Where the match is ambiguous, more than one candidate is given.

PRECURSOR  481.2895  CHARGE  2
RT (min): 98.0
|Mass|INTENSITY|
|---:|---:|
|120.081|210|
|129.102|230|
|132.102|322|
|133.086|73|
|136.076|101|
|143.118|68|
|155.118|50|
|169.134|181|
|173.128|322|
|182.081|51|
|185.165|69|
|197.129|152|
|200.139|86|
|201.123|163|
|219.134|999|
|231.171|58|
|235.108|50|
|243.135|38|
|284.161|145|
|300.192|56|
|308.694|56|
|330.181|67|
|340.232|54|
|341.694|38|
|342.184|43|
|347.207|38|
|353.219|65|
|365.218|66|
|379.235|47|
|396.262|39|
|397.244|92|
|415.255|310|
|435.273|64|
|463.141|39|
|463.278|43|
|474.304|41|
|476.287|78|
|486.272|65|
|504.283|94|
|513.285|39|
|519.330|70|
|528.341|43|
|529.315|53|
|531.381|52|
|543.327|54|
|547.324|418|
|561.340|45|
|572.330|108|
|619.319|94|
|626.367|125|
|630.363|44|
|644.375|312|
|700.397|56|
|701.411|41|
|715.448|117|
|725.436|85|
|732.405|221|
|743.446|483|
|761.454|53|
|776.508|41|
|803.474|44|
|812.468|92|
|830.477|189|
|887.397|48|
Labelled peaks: y1 +L 132.10 | y2 +S 219.13 | y4 +PV 415.26 | y5 +L 528.34 | b2 +AK 200.14 | b3 +F 347.21 | b5 +SL 547.32 | b6 +P 644.38 | b7 +V 743.45 | b8 +S 830.48 | y2-H2O 201.12 | y3-H2O 300.19 | y4-H2O 397.24 | b3-NH3 330.18 | b5-H2O 529.32 | b6-H2O 626.37 | b7-H2O 725.44 | b8-H2O 812.47 | a5 519.33 | a7 715.45 | internal PV-CO 169.13 | internal PV 197.13 | internal FS 235.11 | internal PVS 284.16 | internal KFSL 476.29 | imm(F) 120.08
Candidate: AKFSLPVSL (confidence 0.98)
Modifications: none; Precursor mass error: +0.0 ppm; Order not shown by the fragments: A1-K2

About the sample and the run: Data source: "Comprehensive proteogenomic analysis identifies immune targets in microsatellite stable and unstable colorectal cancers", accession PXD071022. Source species: Homo sapiens. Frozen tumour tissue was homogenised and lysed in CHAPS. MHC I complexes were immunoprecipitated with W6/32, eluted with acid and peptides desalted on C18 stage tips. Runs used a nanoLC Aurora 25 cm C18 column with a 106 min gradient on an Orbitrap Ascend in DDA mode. Recorded for this sample: material: primary tumor tissue (colon); clinical group: colorectal adenocarcinoma; extract: HLA class I peptides (W6/32 immunoprecipitation). The spectra come from peptides that were not subjected to protease digestion. Acquisition was done on Orbitrap Ascend.